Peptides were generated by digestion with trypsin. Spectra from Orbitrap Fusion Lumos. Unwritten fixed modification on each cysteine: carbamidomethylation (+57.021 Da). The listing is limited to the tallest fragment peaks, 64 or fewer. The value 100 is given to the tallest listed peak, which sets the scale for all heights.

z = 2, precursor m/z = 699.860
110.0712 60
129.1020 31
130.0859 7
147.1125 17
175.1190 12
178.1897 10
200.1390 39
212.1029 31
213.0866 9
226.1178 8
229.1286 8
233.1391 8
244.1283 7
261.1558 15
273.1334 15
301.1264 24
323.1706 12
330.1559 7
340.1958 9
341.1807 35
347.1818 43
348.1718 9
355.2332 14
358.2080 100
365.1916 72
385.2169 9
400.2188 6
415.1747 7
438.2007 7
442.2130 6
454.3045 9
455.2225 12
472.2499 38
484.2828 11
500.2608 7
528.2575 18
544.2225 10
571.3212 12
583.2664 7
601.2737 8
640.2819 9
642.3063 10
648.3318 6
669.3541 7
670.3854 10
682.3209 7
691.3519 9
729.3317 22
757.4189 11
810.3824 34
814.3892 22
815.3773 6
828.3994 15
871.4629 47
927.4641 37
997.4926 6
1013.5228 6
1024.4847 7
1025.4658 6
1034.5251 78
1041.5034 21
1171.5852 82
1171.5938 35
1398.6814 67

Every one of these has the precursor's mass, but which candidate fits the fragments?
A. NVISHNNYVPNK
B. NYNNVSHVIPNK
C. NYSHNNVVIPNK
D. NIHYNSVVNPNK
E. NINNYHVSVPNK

Candidate D.

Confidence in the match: almost certain, 99%
Ion assignments: y3 = 358.21 | y10 = 1171.59 | y9 = 1034.53 | b3 = 365.19 | imm(H) = 110.07 | y8 = 871.46 | b3-H2O = 347.18 | a2 = 200.14 | y4 = 472.25 | b8 = 927.46 | y3-NH3 = 341.18 | b7-H2O = 810.38 | int. NP = 212.10 | y1-H2O = 129.10 | int. HY = 301.13 | b6 = 729.33 | b9 = 1041.50 | b4 = 528.26 | y1 = 147.11 | y2 = 261.16 | b7 = 828.40 | int. HY-CO = 273.13 | y4-NH3 = 455.22 | y5 = 571.32 | y7 = 757.42 | y6 = 670.39 | b5 = 642.31 | parent-NH3++ = 691.35 | y3-H2O = 340.20 | y2-NH3 = 244.13 | b9-NH3 = 1024.48 | a4 = 500.26 | int. HYN = 415.17 | y1-NH3 = 130.09 | int. NSVV = 400.22